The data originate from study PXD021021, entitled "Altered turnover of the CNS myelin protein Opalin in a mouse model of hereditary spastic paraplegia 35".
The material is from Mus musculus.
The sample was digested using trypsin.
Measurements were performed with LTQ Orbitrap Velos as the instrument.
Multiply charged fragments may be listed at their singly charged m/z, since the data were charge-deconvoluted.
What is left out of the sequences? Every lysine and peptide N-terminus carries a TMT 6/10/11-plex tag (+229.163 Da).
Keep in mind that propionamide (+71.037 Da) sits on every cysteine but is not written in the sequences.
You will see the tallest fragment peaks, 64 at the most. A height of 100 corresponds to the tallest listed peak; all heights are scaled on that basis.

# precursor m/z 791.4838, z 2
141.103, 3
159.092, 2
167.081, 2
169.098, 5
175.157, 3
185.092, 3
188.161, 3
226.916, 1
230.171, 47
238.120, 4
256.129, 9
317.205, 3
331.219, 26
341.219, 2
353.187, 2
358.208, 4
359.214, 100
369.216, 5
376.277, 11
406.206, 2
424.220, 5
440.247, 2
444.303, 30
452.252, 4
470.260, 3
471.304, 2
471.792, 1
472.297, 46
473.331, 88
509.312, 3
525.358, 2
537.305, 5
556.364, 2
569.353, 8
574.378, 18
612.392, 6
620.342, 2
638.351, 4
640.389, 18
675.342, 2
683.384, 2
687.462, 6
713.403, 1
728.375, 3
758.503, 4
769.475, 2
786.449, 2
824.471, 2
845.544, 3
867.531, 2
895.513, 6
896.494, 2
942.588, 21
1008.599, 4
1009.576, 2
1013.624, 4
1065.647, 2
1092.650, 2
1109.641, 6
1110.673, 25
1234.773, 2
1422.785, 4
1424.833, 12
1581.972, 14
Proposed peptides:
- EIPAPSALTPK (confident, 99%)
Modifications: only the fixed ones
Theoretical neutral mass: 1580.9543 Da
Error: -0.8 ppm
Explained intensity: 87%
Bonds covered: 9 of 10
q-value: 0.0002
Source protein: Calcium-transporting ATPase (Atp2b3, Q0VF55)
Taxon: Mus musculus
Residues whose order the peaks leave open: P5-S6
Peak assignments: [(376.277, "y1"), (473.331, "y2"), (574.378, "y3"), (687.462, "y4"), (758.503, "y5"), (942.588, "y7"), (471.792, "y7^2+"), (1013.624, "y8"), (1110.673, "y9"), (612.392, "y10^2+"), (359.214, "b1"), (472.297, "b2"), (569.353, "b3"), (640.389, "b4"), (824.471, "b6"), (895.513, "b7"), (1008.599, "b8"), (1109.641, "b9"), (556.364, "y3-18"), (331.219, "a1"), (444.303, "a2"), (1581.972, "prec"), (141.103, "int. PA-28"), (167.081, "int. PS-18"), (169.098, "int. PA"), (185.092, "int. PS"), (238.120, "int. APS-18"), (256.129, "int. APS"), (369.216, "int. PSAL"), (424.220, "int. PAPSA"), (470.260, "int. PSALT"), (537.305, "int. PAPSAL"), (230.171, "whole tag")]